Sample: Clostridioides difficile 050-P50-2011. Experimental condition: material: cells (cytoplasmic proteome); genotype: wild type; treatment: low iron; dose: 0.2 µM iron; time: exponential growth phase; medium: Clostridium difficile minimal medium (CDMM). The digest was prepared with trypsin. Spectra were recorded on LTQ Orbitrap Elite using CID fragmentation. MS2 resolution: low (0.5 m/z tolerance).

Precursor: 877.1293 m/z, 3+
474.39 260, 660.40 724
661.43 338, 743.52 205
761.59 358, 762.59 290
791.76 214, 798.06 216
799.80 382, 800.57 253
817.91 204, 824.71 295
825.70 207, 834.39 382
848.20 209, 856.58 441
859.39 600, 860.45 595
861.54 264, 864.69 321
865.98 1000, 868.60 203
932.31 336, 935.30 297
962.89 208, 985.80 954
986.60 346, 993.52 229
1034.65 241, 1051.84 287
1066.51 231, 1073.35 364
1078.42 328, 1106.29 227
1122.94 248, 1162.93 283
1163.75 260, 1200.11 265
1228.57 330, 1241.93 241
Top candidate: VPLDGVVVDGVSMLDTSALTGESVLR
Probability: 60%
Observed mass: 2628.366 Da
Peak assignments:
474.39 260 (y4), 660.40 724 (y6)
661.43 338 (y6 iso1), 743.52 205 (y7-H2O)
761.59 358 (y7), 762.59 290 (?)
791.76 214 (?), 798.06 216 (?)
799.80 382 (b16++), 800.57 253 (?)
817.91 204 (?), 824.71 295 (?)
825.70 207 (?), 834.39 382 (?)
848.20 209 (?), 856.58 441 (?)
859.39 600 (?), 860.45 595 (?)
861.54 264 (?), 864.69 321 (?)
865.98 1000 (?), 868.60 203 (y17++)
932.31 336 (?), 935.30 297 (b19++)
962.89 208 (?), 985.80 954 (b20++)
986.60 346 (?), 993.52 229 (?)
1034.65 241 (?), 1051.84 287 (?)
1066.51 231 (?), 1073.35 364 (?)
1078.42 328 (b22++), 1106.29 227 (?)
1122.94 248 (?), 1162.93 283 (b24-H2O++)
1163.75 260 (?), 1200.11 265 (?)
1228.57 330 (b25++), 1241.93 241 (?)